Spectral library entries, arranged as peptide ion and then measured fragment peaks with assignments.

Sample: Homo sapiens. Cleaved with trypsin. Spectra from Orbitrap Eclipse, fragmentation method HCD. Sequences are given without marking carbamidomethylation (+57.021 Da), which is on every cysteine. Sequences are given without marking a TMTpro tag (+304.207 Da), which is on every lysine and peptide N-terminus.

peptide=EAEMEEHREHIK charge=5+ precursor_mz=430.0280
110.071; 0.14 immonium H
155.081; 0.05
167.081; 0.13
173.092; 0.09 internal AE-CO
185.092; 0.09
188.073; 0.05
201.086; 0.07 internal AE
215.084; 0.04
221.103; 0.04
230.170; 0.09
233.095; 0.16 internal EM-CO
248.193; 0.06
261.090; 0.08 internal EM
266.640; 0.04
305.214; 0.89 intact tag
322.156; 0.04
323.224; 0.12
342.232; 0.12
351.234; 0.04 y3 2+
363.255; 0.05
373.223; 0.15
375.226; 0.08 y6 3+
386.677; 0.10
388.287; 0.05
395.214; 0.04
395.682; 0.04
400.674; 0.04
406.261; 0.24 a1
412.236; 0.04
416.739; 0.04
423.209; 0.03 internal EHR
434.256; 1.00 b1
451.319; 0.58 y1
452.249; 0.10
455.250; 0.07
459.288; 0.09
461.202; 0.10
461.254; 0.06 y8 3+
475.200; 0.05
477.298; 0.07 a2
487.282; 0.13 b2-H2O
493.806; 0.12 y5 2+
504.934; 0.13 y9 3+
505.293; 0.37 b2
516.718; 0.12
530.716; 0.06
532.273; 0.05
541.945; 0.11
560.267; 0.03 internal HREH
562.335; 0.23 y6 2+
564.402; 0.21 y2
616.324; 0.04 b3-H2O
626.856; 0.17 y7 2+
634.335; 0.09 b3
661.314; 0.04
682.370; 0.04 y8-H2O 2+
691.376; 0.22 y8 2+
756.896; 0.05 y9 2+
818.351; 0.04
923.364; 0.04
949.390; 0.04
968.543; 0.04
1060.421; 0.04
1226.627; 0.04
Probability correct: 99%

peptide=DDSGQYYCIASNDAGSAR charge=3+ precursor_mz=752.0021
119.049; 0.04
136.075; 0.83 immonium Y
148.857; 0.02
148.863; 0.03
175.118; 0.10 y1
181.096; 0.06
181.613; 0.03
186.086; 0.04 internal GQ
246.126; 0.12 internal CI-CO
246.155; 0.04 y2
262.150; 0.04
274.121; 0.04 internal CI
299.138; 0.06 internal YY-CO
302.647; 0.10
317.108; 0.02 internal SND
324.100; 0.05 internal YC
327.133; 0.02 internal YY
331.158; 0.13
333.187; 0.02 y3
339.671; 0.04
340.163; 0.03
345.158; 0.02 internal CIA
348.677; 0.04
373.181; 0.03 y4-NH3
388.145; 0.03 internal DSGQ
390.208; 0.08 y4
395.187; 0.03
396.154; 0.07
404.192; 0.05
420.240; 0.06 b1
454.207; 0.02
461.245; 0.41 y5
485.724; 0.11
535.266; 0.16 b2
576.271; 0.08 y6
622.298; 0.16 b3
661.309; 0.02 b4-H2O
679.319; 0.17 b4
690.314; 0.12 y7
696.346; 0.07
760.318; 0.03 y8-NH3
777.345; 0.41 y8
779.382; 0.18 a5
789.366; 0.03 b5-H2O
806.374; 0.07
807.377; 1.00 b5
830.372; 0.05 y9-H2O
831.357; 0.04 y9-NH3
848.382; 0.69 y9
942.444; 0.11 a6
953.414; 0.04 b6-NH3
961.465; 0.29 y10
969.438; 0.04
970.439; 0.44 b6
1103.485; 0.02 y11-H2O
1104.472; 0.04 y11-NH3
1105.505; 0.04 a7
1121.495; 0.30 y11
1133.501; 0.15 b7
1202.522; 0.12
1265.536; 0.03 a8
1284.557; 0.11 y12
1293.531; 0.05 b8
1447.619; 0.02 y13
Probability correct: 99%

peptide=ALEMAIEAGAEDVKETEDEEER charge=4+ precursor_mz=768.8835
120.080; 0.20
136.075; 0.09
175.118; 0.18 y1
181.612; 0.34
198.075; 0.06
230.169; 0.13
233.179; 0.08
243.133; 0.09
279.153; 0.08
304.160; 0.10 y2
305.213; 0.17 intact tag
335.695; 0.12
375.212; 0.16
376.250; 0.13 b1
388.287; 0.10
388.708; 0.06
410.730; 0.18
418.297; 0.10
420.240; 0.39
451.318; 0.28
467.272; 0.08
489.334; 0.12 b2
529.304; 0.15
538.351; 0.06
552.366; 0.09
557.298; 0.84
562.245; 0.15 y4
564.402; 0.07
618.376; 0.70 b3
642.387; 0.32
670.382; 1.00
677.271; 0.06 y5
730.259; 0.06
734.855; 0.07 y9 2+
735.357; 0.10 y9 2+ M+1
737.414; 0.07
741.454; 0.16
749.416; 0.51 b4
776.408; 0.11
784.389; 0.06 y10 2+
784.891; 0.14
794.418; 0.06
820.453; 0.81 b5
821.397; 0.08
841.902; 0.09 y11 2+
906.424; 0.06 y12 2+
906.923; 0.09 y12 2+ M+1
907.358; 0.08 y7
930.564; 0.10
933.537; 0.07 b6
934.540; 0.08
937.528; 0.20
942.445; 0.10
970.453; 0.24 y14 2+
970.954; 0.37 y14 2+ M+1
1005.971; 0.17 y15 2+
1006.473; 0.26 y15 2+ M+1
1036.405; 0.06 y8
1061.989; 0.08
1070.491; 0.10 y16 2+
1070.994; 0.20 y16 2+ M+1
1075.578; 0.06
1127.537; 0.07
1214.585; 0.06
Probability correct: 99%